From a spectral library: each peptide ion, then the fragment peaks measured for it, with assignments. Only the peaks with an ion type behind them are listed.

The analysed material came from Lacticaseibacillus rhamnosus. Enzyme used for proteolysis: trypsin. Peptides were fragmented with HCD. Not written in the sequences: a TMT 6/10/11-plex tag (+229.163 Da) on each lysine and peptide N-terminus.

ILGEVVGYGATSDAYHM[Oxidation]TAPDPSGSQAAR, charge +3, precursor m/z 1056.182
m=110.071 i=245 [Imm-H]
m=136.076 i=78 [Imm-Y]
m=175.119 i=50 [y(1)]
m=230.170 i=98 [intact tag]
m=285.101 i=35 [internal-HM[Oxidation]]
m=315.260 i=48 [a(1)]
m=343.254 i=122 [b(1)]
m=445.250 i=27 [y(4)]
m=456.339 i=90 [b(2)]
m=589.304 i=31 [y(6)]
m=642.402 i=95 [b(4)]
m=689.331 i=64 [y(14)-CH4SO++]
m=713.478 i=20 [a(5)]
m=721.329 i=54 [y(14)++]
m=721.830 i=60 [y(14)++ isotope]
m=741.470 i=176 [b(5)]
m=756.364 i=23 [y(8)-NH3]
m=773.390 i=999 [y(8)]
m=840.539 i=178 [b(6)]
m=888.417 i=23 [y(9)]
m=897.561 i=112 [b(7)]
m=931.977 i=143 [b(16)++]
m=985.470 i=356 [y(10)]
m=1005.495 i=71 [b(17)++]
m=1034.852 i=196 [prec-CH4SO+++]
m=1035.183 i=442 [prec-CH4SO+++ isotope]
m=1047.018 i=33 [b(18)-H2O++]
m=1050.178 i=41 [prec-H2O+++]
m=1082.538 i=21 [b(19)-H2O++]
m=1083.036 i=30 [b(19)-H2O++ isotope]
m=1091.536 i=61 [b(19)++]
m=1117.644 i=45 [b(9)]
m=1157.557 i=208 [y(12)]
m=1188.689 i=35 [b(10)]
m=1197.579 i=94 [b(21)++]
m=1240.590 i=94 [y(13)-CH4SO]
m=1289.733 i=21 [b(11)]
m=1304.590 i=74 [y(13)]
m=1377.649 i=51 [y(14)-CH4SO]
m=1441.645 i=24 [y(14)]
m=1442.640 i=28 [y(14) isotope]
m=1491.796 i=73 [b(13)]
m=1562.819 i=57 [b(14)]
m=1697.902 i=19 [a(15)]
m=1725.897 i=122 [b(15)]
Match confidence: very high, 99%